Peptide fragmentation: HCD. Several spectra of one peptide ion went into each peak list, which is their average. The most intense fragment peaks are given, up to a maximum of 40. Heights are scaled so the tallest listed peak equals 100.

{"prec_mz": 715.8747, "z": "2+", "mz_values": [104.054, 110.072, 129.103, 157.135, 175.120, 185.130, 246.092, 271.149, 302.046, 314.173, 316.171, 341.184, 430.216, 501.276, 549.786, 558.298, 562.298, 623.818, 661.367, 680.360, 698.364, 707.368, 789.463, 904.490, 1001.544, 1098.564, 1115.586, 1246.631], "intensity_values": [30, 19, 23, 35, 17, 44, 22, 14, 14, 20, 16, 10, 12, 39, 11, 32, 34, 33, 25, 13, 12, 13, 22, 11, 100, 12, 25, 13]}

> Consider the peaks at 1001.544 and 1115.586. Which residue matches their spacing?
Here the gap is 114.042, a match for asparagine (N) with its residue mass of 114.043.

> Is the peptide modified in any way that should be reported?
Negative.

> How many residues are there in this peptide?
13 residues.

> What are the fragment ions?
imm(M): 104.054
a2: 157.135
y1: 175.120
b2: 185.130
MN internal: 246.092
b3: 316.171
PDK internal: 341.184
b4: 430.216
y9^2: 501.276
y10-17^2: 549.786
y10^2: 558.298
y5: 562.298
y11^2: 623.818
y6: 661.367
y12^2: 680.360
precursor-17^2: 707.368
y7: 789.463
y8: 904.490
y9: 1001.544
y10-17: 1098.564
y10: 1115.586
y11: 1246.631

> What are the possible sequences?
ALMNPDKVSQATR, 0.99